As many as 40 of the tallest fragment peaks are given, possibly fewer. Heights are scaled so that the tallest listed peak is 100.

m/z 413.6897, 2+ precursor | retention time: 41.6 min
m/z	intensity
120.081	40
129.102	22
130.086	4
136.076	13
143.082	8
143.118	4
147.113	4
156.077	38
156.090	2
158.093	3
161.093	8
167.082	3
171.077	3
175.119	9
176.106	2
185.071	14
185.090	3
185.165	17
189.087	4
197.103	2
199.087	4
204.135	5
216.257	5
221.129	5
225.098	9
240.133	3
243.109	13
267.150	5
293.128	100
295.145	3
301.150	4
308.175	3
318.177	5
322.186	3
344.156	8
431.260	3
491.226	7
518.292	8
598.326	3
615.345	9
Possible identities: {"STFFTSH": 0.98}
PTMs: none; Calculated mass: 825.3657 Da; Intensity explained: 32%; Backbone bonds with an ion: 5 of 6; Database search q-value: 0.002; Observed mass: 825.365 Da; Specificity: one end was not made by the enzyme; Order taken from the database: S1-T2
Ions assigned:
120.081	40	F immonium
129.102	22	unknown
130.086	4	unknown
136.076	13	unknown
143.082	8	unknown
143.118	4	unknown
147.113	4	unknown
156.077	38	y1
156.090	2	unknown
158.093	3	unknown
161.093	8	a2
167.082	3	unknown
171.077	3	b2-H2O
175.119	9	unknown
176.106	2	unknown
185.071	14	unknown
185.090	3	unknown
185.165	17	unknown
189.087	4	b2
197.103	2	unknown
199.087	4	unknown
204.135	5	unknown
216.257	5	unknown
221.129	5	unknown
225.098	9	y2-H2O
240.133	3	unknown
243.109	13	y2
267.150	5	unknown
293.128	100	unknown
295.145	3	unknown
301.150	4	unknown
308.175	3	unknown
318.177	5	unknown
322.186	3	unknown
344.156	8	y3
431.260	3	unknown
491.226	7	y4
518.292	8	unknown
598.326	3	unknown
615.345	9	unknown

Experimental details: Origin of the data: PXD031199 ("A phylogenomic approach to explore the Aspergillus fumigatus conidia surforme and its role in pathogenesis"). Sample details: material: conidial surface peptides (trypsin shaving); medium: potato dextrose agar. Cleavage enzyme: trypsin. Spectra were acquired on Q Exactive HF.